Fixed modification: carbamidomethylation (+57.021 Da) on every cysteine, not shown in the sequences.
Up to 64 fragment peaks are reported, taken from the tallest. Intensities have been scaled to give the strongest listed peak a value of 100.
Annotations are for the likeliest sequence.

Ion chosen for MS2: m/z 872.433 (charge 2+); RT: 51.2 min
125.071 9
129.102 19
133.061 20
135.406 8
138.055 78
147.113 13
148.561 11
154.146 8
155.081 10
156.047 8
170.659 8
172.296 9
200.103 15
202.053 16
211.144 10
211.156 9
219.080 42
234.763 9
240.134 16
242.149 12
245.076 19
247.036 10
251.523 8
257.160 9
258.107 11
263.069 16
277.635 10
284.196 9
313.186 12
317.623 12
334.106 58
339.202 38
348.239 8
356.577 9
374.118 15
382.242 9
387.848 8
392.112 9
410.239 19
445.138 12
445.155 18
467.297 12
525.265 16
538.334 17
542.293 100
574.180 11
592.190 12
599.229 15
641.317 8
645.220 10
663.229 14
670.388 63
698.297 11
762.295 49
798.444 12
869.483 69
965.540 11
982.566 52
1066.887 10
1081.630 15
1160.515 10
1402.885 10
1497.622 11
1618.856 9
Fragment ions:
133.061  y1
155.081  b2-CH4SO
200.103  AQ internal
211.144  PL internal
219.080  b2
242.149  LQ internal
245.076  DE internal
257.160  QK internal
263.069  M[Oxidation]D internal
284.196  AVI internal
313.186  IAQ internal
334.106  b3
339.202  PLQ internal
374.118  DEE internal
392.112  M[Oxidation]DE internal
410.239  PLQA internal
445.138  b4-H2O
445.155  DEEA internal
467.297  QKPL internal
525.265  y5-NH3
542.293  y5
574.180  b5-H2O
592.190  b5
599.229  b6-CH4SO
645.220  b6-H2O
663.229  b6
670.388  y6
698.297  b7-CH4SO
762.295  b7
798.444  y7
869.483  y8
965.540  y9-NH3
982.566  y9
1081.630  y10
Match: AM[Oxidation]DEEAVIAQKPLQAN (very strong, 99%)
Mods: oxidation on M2 | Calculated mass: 1742.8509 Da | Share of listed intensity explained: 68% | Bonds covered: 10 of 15 | Neutral mass: 1742.851 Da | Specificity: one end was not made by the enzyme

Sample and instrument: enzyme=trypsin. Note that the instrument was Q Exactive.